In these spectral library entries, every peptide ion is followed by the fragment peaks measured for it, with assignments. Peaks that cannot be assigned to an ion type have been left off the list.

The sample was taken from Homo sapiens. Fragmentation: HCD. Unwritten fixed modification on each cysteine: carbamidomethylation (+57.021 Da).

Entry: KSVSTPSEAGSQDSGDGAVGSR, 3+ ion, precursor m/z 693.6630
(175.1204 7) y1
(216.0989 14) internal-SQ
(244.0937 6) internal-QD
(262.1523 6) y2
(319.1742 46) y3
(331.1270 5) internal-SQD
(385.1742 6) internal-PSEA
(399.7070 6) b8-H2O^2
(402.2377 6) b4
(418.2432 34) y4
(444.2302 7) b9^2
(472.7412 6) b10^2
(485.2747 19) b5-H2O
(489.2830 6) y5
(503.2837 42) b5
(515.7372 7) y11-H2O^2
(546.3030 80) y6
(628.8006 5) b13-H2O^2
(661.3307 26) y7
(687.9914 7) prec-NH3^3
(718.3532 81) y8
(787.3680 5) y9-H2O
(788.8518 12) y17^2
(789.3510 13) y17^2 isotope
(805.3843 76) y9
(816.4147 46) b8
(869.4370 5) b9-H2O
(887.4541 40) b9
(902.4043 12) y10-H2O
(920.4108 100) y10
(944.4754 26) b10
(1048.4668 23) y11
(1192.5291 5) y13
(1193.5254 6) y13 isotope
Posterior probability: 0.99